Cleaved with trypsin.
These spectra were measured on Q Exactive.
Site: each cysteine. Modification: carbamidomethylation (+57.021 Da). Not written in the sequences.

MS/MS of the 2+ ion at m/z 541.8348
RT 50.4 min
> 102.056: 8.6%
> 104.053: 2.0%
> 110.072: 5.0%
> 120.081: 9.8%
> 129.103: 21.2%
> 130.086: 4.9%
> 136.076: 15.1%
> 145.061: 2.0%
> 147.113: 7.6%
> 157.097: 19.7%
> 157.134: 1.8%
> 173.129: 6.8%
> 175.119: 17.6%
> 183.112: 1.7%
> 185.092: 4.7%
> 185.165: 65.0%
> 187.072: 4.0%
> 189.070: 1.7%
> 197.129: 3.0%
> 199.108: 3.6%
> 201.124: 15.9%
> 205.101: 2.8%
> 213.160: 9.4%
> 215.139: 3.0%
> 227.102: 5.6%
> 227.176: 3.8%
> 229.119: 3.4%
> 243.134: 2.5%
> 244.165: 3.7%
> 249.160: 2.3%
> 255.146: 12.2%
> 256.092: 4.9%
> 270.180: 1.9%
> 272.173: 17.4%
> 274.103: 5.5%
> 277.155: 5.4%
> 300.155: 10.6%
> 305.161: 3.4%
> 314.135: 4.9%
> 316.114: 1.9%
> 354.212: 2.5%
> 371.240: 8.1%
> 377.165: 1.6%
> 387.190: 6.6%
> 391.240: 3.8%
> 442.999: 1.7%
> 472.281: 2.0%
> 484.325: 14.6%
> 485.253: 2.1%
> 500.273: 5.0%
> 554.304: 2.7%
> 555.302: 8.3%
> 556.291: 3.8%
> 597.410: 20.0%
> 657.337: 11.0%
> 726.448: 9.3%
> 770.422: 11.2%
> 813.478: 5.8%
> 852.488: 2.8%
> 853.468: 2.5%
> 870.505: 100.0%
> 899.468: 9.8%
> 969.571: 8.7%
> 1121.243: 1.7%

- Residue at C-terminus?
  Arginine (R).

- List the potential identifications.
  LVGSELLVPR, 99%

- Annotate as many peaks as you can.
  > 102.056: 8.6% immonium E
> 104.053: 2.0% ?
> 110.072: 5.0% ?
> 120.081: 9.8% ?
> 129.103: 21.2% internal VG-CO
> 130.086: 4.9% ?
> 136.076: 15.1% ?
> 145.061: 2.0% internal GS
> 147.113: 7.6% ?
> 157.097: 19.7% internal VG
> 157.134: 1.8% ?
> 173.129: 6.8% ?
> 175.119: 17.6% y1
> 183.112: 1.7% ?
> 185.092: 4.7% ?
> 185.165: 65.0% a2
> 187.072: 4.0% ?
> 189.070: 1.7% ?
> 197.129: 3.0% internal VP
> 199.108: 3.6% ?
> 201.124: 15.9% ?
> 205.101: 2.8% ?
> 213.160: 9.4% b2
> 215.139: 3.0% internal EL-CO
> 227.102: 5.6% ?
> 227.176: 3.8% internal LL
> 229.119: 3.4% ?
> 243.134: 2.5% internal EL
> 244.165: 3.7% ?
> 249.160: 2.3% ?
> 255.146: 12.2% y2-NH3
> 256.092: 4.9% internal GSE-H2O
> 270.180: 1.9% b3
> 272.173: 17.4% y2
> 274.103: 5.5% internal GSE
> 277.155: 5.4% ?
> 300.155: 10.6% ?
> 305.161: 3.4% ?
> 314.135: 4.9% ?
> 316.114: 1.9% ?
> 354.212: 2.5% y3-NH3
> 371.240: 8.1% y3
> 377.165: 1.6% ?
> 387.190: 6.6% internal GSEL
> 391.240: 3.8% ?
> 442.999: 1.7% ?
> 472.281: 2.0% ?
> 484.325: 14.6% y4
> 485.253: 2.1% ?
> 500.273: 5.0% ?
> 554.304: 2.7% ?
> 555.302: 8.3% ?
> 556.291: 3.8% ?
> 597.410: 20.0% y5
> 657.337: 11.0% ?
> 726.448: 9.3% y6
> 770.422: 11.2% ?
> 813.478: 5.8% y7
> 852.488: 2.8% y8-H2O
> 853.468: 2.5% y8-NH3
> 870.505: 100.0% y8
> 899.468: 9.8% ?
> 969.571: 8.7% y9
> 1121.243: 1.7% ?
Another precursor seems to contribute: SPELTAYFR/2 at m/z 542.28, with 185.092 = b2, 314.135 = b3, 485.253 = y3, 556.291 = y4, 657.337 = y5, 770.422 = y6, 899.468 = y7